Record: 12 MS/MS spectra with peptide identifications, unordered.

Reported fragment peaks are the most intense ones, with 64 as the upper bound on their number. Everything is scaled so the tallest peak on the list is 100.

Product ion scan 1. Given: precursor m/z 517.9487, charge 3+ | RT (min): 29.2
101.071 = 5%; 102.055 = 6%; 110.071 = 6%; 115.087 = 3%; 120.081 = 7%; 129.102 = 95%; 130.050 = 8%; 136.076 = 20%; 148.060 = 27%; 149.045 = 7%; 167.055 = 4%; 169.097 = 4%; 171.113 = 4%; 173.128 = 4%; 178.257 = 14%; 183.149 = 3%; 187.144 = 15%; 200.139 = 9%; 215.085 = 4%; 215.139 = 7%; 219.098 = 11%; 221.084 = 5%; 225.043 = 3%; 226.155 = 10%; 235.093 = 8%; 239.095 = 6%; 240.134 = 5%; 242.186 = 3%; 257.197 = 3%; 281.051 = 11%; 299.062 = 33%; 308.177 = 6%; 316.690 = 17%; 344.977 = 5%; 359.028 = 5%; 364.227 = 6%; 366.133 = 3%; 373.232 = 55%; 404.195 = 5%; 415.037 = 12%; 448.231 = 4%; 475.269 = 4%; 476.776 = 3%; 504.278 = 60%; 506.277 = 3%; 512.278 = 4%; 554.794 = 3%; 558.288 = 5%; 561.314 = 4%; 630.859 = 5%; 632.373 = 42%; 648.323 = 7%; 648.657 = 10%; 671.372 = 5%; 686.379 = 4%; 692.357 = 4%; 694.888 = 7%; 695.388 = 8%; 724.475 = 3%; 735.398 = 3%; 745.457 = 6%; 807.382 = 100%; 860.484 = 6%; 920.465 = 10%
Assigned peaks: 148.060 [y1+ +E], 504.278 [y4+ +SRL], 632.373 [y5+ +K], 316.690 [y5++], 745.457 [y6+ +I], 373.232 [y6++], 860.484 [y7+ +D], 630.859 [y10++ +RLM], 694.888 [y11++ +Q], 448.231 [b3+ +YQR], 561.314 [b4+ +L], 692.357 [b5+ +M], 807.382 [b6+ +D], 404.195 [b6++], 920.465 [b7+ +I], 130.050 [y1-H2O+], 308.177 [y5-NH3++], 364.227 [y6-H2O++], 686.379 [y11-NH3++], 512.278 [precursor-NH3+++], 242.186 [internal IK], 101.071 [immonium Q], 102.055 [immonium E], 136.076 [immonium Y], 695.388 [y11++ iso1]
Best hit: YQRLMDIKSRLE [99%]
Calculated mass: 1550.8239 Da
Intensity explained: 54%
Bond coverage: 9 of 11
Neutral mass: 1550.824 Da

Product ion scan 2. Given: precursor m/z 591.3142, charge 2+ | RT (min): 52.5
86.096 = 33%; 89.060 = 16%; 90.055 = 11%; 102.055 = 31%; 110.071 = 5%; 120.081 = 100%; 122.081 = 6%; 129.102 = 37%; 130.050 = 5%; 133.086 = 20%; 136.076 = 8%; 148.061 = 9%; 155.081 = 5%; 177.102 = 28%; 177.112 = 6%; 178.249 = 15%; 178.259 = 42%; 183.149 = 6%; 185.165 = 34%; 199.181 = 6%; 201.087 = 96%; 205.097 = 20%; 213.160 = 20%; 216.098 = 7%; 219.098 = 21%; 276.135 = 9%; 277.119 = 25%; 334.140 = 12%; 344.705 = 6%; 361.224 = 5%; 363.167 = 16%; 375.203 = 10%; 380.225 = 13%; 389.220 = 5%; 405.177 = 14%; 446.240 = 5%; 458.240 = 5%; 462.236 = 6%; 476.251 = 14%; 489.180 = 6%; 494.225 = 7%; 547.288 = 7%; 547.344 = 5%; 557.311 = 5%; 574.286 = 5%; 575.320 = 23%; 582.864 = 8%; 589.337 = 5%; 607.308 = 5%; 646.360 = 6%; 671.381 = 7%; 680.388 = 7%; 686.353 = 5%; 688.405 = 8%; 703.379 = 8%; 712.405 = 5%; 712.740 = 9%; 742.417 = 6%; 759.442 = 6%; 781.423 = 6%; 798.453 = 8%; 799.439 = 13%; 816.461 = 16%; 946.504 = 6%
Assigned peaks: 90.055 [y1+ +A], 219.098 [y2+ +E], 494.225 [y5+ +AGF], 607.308 [y6+ +L], 213.160 [b2+ +IV], 575.320 [b5+ +TNF], 688.405 [b6+ +L], 759.442 [b7+ +A], 816.461 [b8+ +G], 201.087 [y2-H2O+], 405.177 [y4-H2O+], 557.311 [b5-H2O+], 671.381 [b6-NH3+], 742.417 [b7-NH3+], 798.453 [b8-H2O+], 799.439 [b8-NH3+], 946.504 [b9-NH3+], 185.165 [a2+], 177.102 [internal GF-CO], 205.097 [internal GF], 216.098 [internal TN], 276.135 [internal AGF], 277.119 [internal FE], 334.140 [internal GFE], 363.167 [internal TNF], 375.203 [internal NFL], 389.220 [internal FLAG], 446.240 [internal NFLA], 462.236 [internal VTNF], 476.251 [internal TNFL], 86.096 [immonium L/I], 102.055 [immonium E], 120.081 [immonium F]
Best hit: IVTNFLAGFEA [99%]
Calculated mass: 1180.6128 Da
Intensity explained: 68%
Bond coverage: 7 of 10
Neutral mass: 1180.614 Da

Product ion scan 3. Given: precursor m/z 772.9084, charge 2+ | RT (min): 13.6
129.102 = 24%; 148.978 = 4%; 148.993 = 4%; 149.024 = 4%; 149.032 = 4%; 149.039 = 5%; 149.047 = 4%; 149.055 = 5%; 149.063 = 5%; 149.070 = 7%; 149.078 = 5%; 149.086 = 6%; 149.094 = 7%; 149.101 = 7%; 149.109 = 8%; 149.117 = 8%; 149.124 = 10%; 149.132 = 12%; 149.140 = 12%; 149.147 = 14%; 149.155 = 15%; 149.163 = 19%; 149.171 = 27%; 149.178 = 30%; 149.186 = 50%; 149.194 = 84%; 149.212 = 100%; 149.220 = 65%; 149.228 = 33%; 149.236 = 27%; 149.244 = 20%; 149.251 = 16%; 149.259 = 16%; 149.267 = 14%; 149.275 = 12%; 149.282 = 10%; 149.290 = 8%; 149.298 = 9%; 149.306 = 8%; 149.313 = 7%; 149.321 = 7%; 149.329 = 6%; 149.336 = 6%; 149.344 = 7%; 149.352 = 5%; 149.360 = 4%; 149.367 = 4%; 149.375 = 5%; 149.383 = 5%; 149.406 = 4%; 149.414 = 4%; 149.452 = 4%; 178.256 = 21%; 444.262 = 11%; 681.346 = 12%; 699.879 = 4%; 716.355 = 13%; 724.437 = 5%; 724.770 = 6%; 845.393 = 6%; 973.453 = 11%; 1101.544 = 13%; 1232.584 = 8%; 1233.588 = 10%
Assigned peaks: 716.355 [y6+], 845.393 [y7+ +E], 973.453 [y8+ +Q], 1101.544 [y9+ +K], 1232.584 [y10+ +M], 444.262 [b4+], 1233.588 [y10+ iso1]
Best hit: LAKMKQEPVRSEE [90%]
Calculated mass: 1543.8028 Da
Intensity explained: 8%
Bond coverage: 5 of 12
Neutral mass: 1543.802 Da

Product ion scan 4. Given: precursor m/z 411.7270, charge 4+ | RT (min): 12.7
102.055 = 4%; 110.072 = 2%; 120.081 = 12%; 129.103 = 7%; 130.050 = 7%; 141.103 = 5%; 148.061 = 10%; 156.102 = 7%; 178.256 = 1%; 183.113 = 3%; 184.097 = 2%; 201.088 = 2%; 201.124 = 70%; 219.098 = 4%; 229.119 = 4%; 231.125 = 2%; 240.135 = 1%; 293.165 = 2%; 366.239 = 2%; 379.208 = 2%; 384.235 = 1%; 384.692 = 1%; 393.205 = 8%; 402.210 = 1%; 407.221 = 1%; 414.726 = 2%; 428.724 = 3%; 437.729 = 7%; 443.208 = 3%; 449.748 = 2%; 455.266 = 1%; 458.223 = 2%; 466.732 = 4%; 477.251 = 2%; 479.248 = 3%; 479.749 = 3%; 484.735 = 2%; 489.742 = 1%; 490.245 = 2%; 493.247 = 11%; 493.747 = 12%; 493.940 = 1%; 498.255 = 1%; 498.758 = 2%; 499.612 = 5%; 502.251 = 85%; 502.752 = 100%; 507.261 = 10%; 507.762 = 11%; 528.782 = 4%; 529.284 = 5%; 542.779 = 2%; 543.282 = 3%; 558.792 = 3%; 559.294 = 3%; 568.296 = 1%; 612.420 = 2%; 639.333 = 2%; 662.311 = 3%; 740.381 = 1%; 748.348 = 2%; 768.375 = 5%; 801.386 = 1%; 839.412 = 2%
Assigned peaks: 748.348 [y7+], 443.208 [y8++ +H], 507.261 [y9++ +K], 499.612 [y13+++], 498.255 [y9-H2O++], 407.221 [precursor-H2O++++], 110.072 [immonium H], 120.081 [immonium F], 507.762 [y9++ iso1]
Best hit: FTRILKHGAKDKDD [90%]
Calculated mass: 1642.8791 Da
Intensity explained: 10%
Bond coverage: 4 of 13
Neutral mass: 1642.879 Da

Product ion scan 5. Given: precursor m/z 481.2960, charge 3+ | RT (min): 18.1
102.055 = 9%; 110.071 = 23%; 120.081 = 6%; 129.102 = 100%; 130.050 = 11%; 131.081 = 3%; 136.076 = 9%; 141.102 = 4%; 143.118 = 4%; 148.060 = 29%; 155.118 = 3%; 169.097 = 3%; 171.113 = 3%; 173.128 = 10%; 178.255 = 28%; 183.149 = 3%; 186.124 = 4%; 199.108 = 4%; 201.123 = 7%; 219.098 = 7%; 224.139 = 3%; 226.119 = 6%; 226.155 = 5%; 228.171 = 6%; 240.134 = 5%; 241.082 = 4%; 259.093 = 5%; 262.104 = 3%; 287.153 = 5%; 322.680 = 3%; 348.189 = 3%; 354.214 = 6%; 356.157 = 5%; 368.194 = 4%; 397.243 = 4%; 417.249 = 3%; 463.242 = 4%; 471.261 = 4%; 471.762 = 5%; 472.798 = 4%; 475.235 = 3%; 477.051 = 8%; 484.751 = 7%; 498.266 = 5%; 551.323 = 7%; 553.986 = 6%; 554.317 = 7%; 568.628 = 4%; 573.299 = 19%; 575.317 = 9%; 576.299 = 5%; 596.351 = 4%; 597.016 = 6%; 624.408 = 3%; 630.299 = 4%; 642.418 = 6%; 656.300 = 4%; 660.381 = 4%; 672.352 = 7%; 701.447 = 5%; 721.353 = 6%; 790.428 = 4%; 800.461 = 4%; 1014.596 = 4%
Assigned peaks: 348.189 [y3+ +KNS], 573.299 [y5+ +PQ], 287.153 [y5++], 800.461 [y7+ +KV], 1014.596 [y9+ +TI], 228.171 [b2+ +VK], 642.418 [b6+], 624.408 [b6-H2O+]
Best hit: VKTVTIKVPQKNS [90%]
Calculated mass: 1440.8664 Da
Intensity explained: 10%
Bond coverage: 5 of 12
Neutral mass: 1440.866 Da

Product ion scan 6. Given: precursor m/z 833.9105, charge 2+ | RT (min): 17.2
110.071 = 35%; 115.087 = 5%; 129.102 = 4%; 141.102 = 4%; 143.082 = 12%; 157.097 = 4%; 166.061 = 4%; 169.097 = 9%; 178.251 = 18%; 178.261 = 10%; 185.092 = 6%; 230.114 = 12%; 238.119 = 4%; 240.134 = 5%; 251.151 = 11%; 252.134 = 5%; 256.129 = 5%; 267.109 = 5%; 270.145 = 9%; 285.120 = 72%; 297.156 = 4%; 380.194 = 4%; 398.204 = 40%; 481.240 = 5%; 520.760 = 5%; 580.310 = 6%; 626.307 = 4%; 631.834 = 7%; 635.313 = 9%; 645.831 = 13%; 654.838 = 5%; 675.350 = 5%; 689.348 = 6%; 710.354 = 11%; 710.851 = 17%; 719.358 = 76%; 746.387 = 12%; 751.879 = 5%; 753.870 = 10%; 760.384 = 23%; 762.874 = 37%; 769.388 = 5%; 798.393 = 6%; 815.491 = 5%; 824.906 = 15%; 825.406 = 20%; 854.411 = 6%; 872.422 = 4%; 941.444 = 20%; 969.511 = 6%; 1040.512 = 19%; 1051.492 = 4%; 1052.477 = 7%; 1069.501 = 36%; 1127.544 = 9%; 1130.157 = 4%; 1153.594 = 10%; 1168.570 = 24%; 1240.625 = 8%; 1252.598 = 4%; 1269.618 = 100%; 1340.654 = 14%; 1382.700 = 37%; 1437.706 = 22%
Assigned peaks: 285.120 [y2+ +HE], 854.411 [y7+], 941.444 [y8+ +S], 1069.501 [y9+ +Q], 1168.570 [y10+ +V], 1340.654 [y12+ +AT], 1437.706 [y13+ +P], 719.358 [y13++], 762.874 [y14++ +S], 798.393 [y15++ +A], 143.082 [b2+ +AA], 230.114 [b3+ +S], 398.204 [b5+ +PA], 969.511 [b10+], 1269.618 [b13+ +QGD], 635.313 [b13++], 1382.700 [b14+ +I], 760.384 [b15++ +H], 267.109 [y2-H2O+], 1051.492 [y9-H2O+], 1052.477 [y9-NH3+], 710.354 [y13-H2O++], 710.851 [y13-NH3++], 753.870 [y14-H2O++], 380.194 [b5-H2O+], 481.240 [b6-H2O+], 580.310 [b7-H2O+], 1252.598 [b13-NH3+], 626.307 [b13-H2O++], 115.087 [a2+], 824.906 [precursor-H2O++], 141.102 [internal PA-CO], 157.097 [internal SP-CO], 169.097 [internal PA], 185.092 [internal SP], 238.119 [internal ASP-H2O], 251.151 [internal IH], 252.134 [internal PAT-H2O], 256.129 [internal ASP], 270.145 [internal PAT], 110.071 [immonium H], 825.406 [precursor-H2O++ iso1]
Best hit: AASPATVQSRQGDIHE [99%]
Calculated mass: 1665.8071 Da
Intensity explained: 82%
Bond coverage: 13 of 15
Neutral mass: 1665.806 Da

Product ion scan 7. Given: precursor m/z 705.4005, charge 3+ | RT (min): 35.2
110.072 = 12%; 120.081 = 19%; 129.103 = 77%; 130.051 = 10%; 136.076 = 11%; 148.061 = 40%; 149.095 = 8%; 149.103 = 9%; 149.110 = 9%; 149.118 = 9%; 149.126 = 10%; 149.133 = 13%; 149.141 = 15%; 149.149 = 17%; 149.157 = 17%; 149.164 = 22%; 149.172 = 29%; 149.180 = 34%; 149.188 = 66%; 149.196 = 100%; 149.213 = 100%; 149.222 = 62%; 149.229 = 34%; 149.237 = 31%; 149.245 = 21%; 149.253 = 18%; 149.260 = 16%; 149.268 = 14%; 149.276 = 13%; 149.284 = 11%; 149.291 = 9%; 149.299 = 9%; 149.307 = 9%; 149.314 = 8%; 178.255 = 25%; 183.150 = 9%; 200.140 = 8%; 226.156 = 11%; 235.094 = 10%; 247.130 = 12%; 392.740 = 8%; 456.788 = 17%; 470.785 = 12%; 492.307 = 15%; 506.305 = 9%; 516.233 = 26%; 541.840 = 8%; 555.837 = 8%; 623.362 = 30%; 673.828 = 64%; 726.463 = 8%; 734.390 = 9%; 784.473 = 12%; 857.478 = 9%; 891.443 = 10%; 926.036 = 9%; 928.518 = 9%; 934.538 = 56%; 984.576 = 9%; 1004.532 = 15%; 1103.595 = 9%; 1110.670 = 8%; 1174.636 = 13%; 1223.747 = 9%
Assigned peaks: 148.061 [y1+ +E], 247.130 [y2+ +V], 891.443 [y9+], 1004.532 [y10+ +L], 1103.595 [y11+ +V], 1174.636 [y12+ +A], 784.473 [b7+], 392.740 [b7++], 470.785 [b9++ +GV], 506.305 [b10++ +A], 1110.670 [b11+ +V], 555.837 [b11++], 1223.747 [b12+ +L], 934.538 [b19++], 130.051 [y1-H2O+]
Best hit: RLAKLSDGVAVLKVGGTSDVE [90%]
Calculated mass: 2113.1743 Da
Intensity explained: 17%
Bond coverage: 7 of 20
Neutral mass: 2113.180 Da

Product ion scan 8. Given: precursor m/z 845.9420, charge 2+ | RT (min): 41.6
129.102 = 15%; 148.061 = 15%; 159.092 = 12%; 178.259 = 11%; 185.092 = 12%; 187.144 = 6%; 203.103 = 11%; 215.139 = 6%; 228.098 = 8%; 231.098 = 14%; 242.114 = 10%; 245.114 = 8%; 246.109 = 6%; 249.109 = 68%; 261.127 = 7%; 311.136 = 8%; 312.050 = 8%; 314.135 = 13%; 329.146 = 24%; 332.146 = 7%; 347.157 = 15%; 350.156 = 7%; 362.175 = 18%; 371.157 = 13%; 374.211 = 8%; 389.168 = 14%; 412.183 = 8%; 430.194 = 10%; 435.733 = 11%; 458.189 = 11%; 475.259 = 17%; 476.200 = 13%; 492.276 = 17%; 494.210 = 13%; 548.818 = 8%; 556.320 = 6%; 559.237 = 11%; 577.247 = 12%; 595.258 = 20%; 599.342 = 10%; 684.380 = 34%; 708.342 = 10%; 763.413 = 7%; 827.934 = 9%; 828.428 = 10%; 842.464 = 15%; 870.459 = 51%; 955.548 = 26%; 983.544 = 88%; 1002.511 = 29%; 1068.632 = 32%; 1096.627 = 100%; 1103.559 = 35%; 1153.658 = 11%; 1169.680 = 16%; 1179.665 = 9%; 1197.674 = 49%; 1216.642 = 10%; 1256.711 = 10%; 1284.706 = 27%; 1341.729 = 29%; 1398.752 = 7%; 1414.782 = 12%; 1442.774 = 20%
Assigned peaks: 148.061 [y1+ +E], 249.109 [y2+ +T], 350.156 [y3+ +T], 494.210 [y5+ +SG], 595.258 [y6+ +T], 708.342 [y7+ +L], 556.320 [b5+], 684.380 [b6+ +Q], 870.459 [b7+ +W], 435.733 [b7++], 983.544 [b8+ +L], 492.276 [b8++], 1096.627 [b9+ +L], 548.818 [b9++], 1197.674 [b10+ +T], 599.342 [b10++], 1284.706 [b11+ +S], 1341.729 [b12+ +G], 1442.774 [b13+ +T], 231.098 [y2-H2O+], 332.146 [y3-H2O+], 389.168 [y4-H2O+], 476.200 [y5-H2O+], 577.247 [y6-H2O+], 1179.665 [b10-H2O+], 763.413 [b14-H2O++], 842.464 [a7+], 955.548 [a8+], 1068.632 [a9+], 1169.680 [a10+], 1256.711 [a11+], 1414.782 [a13+], 185.092 [internal TT-H2O], 187.144 [internal LT-CO], 203.103 [internal TT], 215.139 [internal LT], 228.098 [internal TSG-H2O], 246.109 [internal TSG], 347.157 [internal TSGT], 159.092 [immonium W]
Best hit: ARINTQWLLTSGTTE [99%]
Calculated mass: 1689.8686 Da
Intensity explained: 73%
Bond coverage: 10 of 14
Neutral mass: 1689.869 Da

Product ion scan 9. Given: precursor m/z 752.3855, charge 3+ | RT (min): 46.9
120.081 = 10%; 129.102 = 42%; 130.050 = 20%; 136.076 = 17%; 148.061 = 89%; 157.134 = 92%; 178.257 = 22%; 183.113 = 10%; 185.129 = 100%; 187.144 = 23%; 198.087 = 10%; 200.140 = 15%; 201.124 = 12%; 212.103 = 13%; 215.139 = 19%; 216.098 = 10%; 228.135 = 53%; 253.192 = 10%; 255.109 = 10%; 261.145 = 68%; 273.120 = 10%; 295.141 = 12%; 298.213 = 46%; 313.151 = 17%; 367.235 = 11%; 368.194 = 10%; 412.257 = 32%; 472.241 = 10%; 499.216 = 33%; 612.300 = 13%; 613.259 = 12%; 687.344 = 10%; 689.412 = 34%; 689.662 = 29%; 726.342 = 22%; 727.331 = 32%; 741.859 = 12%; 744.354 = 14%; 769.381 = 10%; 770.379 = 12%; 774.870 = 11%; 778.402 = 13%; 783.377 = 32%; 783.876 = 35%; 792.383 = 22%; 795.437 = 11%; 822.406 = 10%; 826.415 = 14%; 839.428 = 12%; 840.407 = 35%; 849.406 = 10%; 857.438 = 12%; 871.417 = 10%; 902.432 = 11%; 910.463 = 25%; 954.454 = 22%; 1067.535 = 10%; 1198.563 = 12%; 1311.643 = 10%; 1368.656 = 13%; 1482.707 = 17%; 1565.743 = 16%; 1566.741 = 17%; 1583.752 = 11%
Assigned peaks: 148.061 [y1+ +E], 261.145 [y2+ +L], 185.129 [b2+ +AI], 298.213 [b3+ +I], 412.257 [b4+ +N], 795.437 [b8+], 910.463 [b9+ +D], 130.050 [y1-H2O+], 157.134 [a2+], 255.109 [internal GNT-H2O], 273.120 [internal GNT], 295.141 [internal NPT-H2O], 313.151 [internal NPT], 472.241 [internal DLKD], 499.216 [internal PTNAD], 612.300 [internal PTNADI]
Best hit: AIINPTNADIDLKDDLGNTLE [90%]
Calculated mass: 2254.1329 Da
Intensity explained: 42%
Bond coverage: 7 of 20
Neutral mass: 2254.135 Da

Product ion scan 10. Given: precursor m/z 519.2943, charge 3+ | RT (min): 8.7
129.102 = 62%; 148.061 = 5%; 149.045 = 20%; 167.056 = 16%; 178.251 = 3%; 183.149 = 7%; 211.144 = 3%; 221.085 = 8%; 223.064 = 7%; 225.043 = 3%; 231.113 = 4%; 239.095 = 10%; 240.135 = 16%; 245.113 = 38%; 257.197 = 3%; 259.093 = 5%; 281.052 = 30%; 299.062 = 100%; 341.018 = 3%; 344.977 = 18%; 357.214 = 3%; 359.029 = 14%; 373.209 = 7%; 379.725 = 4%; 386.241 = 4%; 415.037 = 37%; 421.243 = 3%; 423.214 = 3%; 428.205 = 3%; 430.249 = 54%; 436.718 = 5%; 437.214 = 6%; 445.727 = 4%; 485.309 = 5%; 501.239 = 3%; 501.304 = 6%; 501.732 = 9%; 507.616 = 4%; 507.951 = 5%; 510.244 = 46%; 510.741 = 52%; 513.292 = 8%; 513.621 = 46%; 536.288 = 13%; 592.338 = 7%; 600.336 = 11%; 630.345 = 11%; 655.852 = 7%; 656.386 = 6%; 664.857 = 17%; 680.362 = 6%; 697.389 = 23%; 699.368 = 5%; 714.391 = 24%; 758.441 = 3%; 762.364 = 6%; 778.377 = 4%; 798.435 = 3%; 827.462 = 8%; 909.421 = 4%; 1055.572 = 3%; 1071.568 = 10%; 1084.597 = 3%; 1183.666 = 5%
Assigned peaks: 148.061 [y1+ +E], 245.113 [y2+ +P], 373.209 [y3+ +K], 501.304 [y4+ +K], 630.345 [y5+ +E], 758.441 [y6+ +K], 379.725 [y6++], 430.249 [y7++ +T], 1071.568 [y9+ +PD], 536.288 [y9++], 600.336 [y10++ +K], 664.857 [y11++ +E], 714.391 [y12++ +V], 357.214 [b3+ +KVE], 485.309 [b4+ +K], 697.389 [b6+ +PD], 798.435 [b7+ +T], 1055.572 [b9+ +KE], 1183.666 [b10+ +K], 592.338 [b10++], 656.386 [b11++ +K], 421.243 [y7-H2O++], 655.852 [y11-H2O++], 211.144 [b2-NH3+], 680.362 [b6-NH3+], 513.292 [precursor-H2O+++], 513.621 [precursor-NH3+++], 386.241 [internal KEK], 699.368 [internal PDTKEK]
Best hit: KVEKPDTKEKKPE [99%]
Calculated mass: 1554.8617 Da
Intensity explained: 39%
Bond coverage: 11 of 12
Neutral mass: 1554.861 Da

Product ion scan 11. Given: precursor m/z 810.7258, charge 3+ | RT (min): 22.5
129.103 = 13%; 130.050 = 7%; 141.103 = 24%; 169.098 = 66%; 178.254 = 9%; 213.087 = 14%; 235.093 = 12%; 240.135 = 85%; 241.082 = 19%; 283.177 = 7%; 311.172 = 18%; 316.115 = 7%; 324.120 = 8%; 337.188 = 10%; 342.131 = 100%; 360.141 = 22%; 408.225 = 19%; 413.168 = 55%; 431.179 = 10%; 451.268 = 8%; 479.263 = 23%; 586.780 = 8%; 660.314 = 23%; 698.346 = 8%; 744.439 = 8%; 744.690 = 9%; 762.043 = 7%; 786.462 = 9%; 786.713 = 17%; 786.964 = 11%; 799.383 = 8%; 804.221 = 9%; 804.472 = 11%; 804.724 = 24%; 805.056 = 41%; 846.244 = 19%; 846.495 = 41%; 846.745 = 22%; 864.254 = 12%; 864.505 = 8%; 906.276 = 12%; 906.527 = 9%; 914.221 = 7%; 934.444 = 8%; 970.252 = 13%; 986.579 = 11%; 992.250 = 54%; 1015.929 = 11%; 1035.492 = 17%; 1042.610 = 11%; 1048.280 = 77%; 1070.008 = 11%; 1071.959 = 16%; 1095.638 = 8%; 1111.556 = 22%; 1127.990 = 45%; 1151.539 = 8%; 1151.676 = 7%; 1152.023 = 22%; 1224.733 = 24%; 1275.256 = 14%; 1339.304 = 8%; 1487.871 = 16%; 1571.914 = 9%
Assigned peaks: 934.444 [y7+], 1035.492 [y8+ +T], 586.780 [y9++ +H], 660.314 [y10++ +F], 1070.008 [y17++], 1151.539 [y18++ +Y], 1111.556 [b9+], 698.346 [b11++ +FH], 130.050 [y1-H2O+], 804.724 [precursor-H2O+++], 805.056 [precursor-NH3+++]
Best hit: KYYTRLGNDFHTNKRVC[Carbamidomethyl]EE [90%]
Calculated mass: 2429.1546 Da
Intensity explained: 14%
Bond coverage: 6 of 18
Neutral mass: 2429.156 Da

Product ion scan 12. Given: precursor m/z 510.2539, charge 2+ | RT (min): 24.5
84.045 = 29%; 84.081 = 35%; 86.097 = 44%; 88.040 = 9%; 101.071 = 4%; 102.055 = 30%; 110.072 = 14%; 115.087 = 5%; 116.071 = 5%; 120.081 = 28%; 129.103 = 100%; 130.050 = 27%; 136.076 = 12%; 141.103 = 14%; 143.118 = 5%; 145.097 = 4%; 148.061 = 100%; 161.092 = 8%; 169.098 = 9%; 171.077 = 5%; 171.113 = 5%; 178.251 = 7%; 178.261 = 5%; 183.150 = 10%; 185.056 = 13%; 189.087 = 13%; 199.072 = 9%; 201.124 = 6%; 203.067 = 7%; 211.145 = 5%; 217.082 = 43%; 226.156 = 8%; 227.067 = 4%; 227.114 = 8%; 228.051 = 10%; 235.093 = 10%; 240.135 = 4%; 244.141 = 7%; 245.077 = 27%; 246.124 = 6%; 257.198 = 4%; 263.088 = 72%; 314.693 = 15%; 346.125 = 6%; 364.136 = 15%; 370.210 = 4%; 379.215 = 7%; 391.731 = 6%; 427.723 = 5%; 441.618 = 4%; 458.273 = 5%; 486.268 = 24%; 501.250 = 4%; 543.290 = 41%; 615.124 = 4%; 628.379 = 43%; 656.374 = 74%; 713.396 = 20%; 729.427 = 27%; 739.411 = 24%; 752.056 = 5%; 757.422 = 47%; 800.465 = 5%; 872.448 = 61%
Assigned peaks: 148.061 [y1+ +E], 263.088 [y2+ +D], 364.136 [y3+ +T], 244.141 [b2+ +SR], 486.268 [b4+ +LE], 543.290 [b5+ +G], 656.374 [b6+ +L], 757.422 [b7+ +T], 379.215 [b7++], 872.448 [b8+ +D], 130.050 [y1-H2O+], 245.077 [y2-H2O+], 346.125 [y3-H2O+], 227.114 [b2-NH3+], 739.411 [b7-H2O+], 370.210 [b7-H2O++], 427.723 [b8-H2O++], 458.273 [a4+], 628.379 [a6+], 729.427 [a7+], 501.250 [precursor-H2O++], 143.118 [internal GL-CO], 171.113 [internal GL], 189.087 [internal TD-CO], 199.072 [internal TD-H2O], 217.082 [internal TD], 84.045 [immonium E-H2O], 86.097 [immonium L/I], 88.040 [immonium D], 102.055 [immonium E]
Best hit: SRLEGLTDE [99%]
Calculated mass: 1018.4931 Da
Intensity explained: 67%
Bond coverage: 6 of 8
Neutral mass: 1018.493 Da

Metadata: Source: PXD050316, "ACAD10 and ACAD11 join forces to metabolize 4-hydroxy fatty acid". Taxon: Homo sapiens. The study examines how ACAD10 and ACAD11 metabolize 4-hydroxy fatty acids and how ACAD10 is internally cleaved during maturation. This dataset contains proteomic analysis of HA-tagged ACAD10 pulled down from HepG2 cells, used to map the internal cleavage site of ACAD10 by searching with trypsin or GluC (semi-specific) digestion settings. Proteolytic enzyme: Glu-C. Recorded with HCD fragmentation (instrument: Orbitrap Fusion Lumos).